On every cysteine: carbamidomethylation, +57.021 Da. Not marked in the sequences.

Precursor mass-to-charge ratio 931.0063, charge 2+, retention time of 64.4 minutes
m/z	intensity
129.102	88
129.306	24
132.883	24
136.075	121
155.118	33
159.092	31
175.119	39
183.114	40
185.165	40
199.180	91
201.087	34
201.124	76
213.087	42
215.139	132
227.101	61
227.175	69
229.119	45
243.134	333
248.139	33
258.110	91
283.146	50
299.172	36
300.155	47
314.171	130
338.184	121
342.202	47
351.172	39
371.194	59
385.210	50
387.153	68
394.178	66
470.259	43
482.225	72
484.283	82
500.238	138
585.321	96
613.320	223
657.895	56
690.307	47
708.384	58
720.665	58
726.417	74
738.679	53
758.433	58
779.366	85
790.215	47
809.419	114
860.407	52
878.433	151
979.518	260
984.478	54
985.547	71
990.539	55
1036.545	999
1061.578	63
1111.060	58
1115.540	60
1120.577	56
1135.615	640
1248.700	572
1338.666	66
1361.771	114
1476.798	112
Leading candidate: LEAADILVGGLTQLEYR
Estimated confidence: firm
PTMs: none
Elemental formula: C83H137N21O27
Precursor mass error: -0.7 ppm
Protein match: Glutamine--fructose-6-phosphate aminotransferase [isomerizing] (glmS, B0MBM7)
Position in protein: 11-27
Taxon: Anaerostipes caccae
Measured neutral mass: 1859.998 Da
Stretches of unproven order: L1-E2, G10-L11, T12-E15
Fragment ions:
imm. Y	136.075
y1+	175.119
internal-IL-CO	199.180
internal-EA	201.087
internal-DI-CO	201.124
a2+	215.139
internal-IL	227.175
internal-DI	229.119
b2+	243.134
internal-AAD	258.110
internal-ADI	300.155
b3+	314.171
y2+	338.184
internal-DIL	342.202
internal-QLE	371.194
b4+	385.210
internal-EAAD	387.153
b5-H2O+	482.225
b5+	500.238
b6+	613.320
b7-H2O+	708.384
y6+	809.419
y8+	979.518
y9+	1036.545
y10+	1135.615
y11+	1248.700
y12+	1361.771
y13+	1476.798

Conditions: Species listed for the study: Anaerostipes caccae and Pseudoramibacter alactolyticus. Sample conditions: material: cells; time: mid-exponential phase. Digestion: trypsin. The instrument in this experiment was Q Exactive; ions were fragmented by HCD.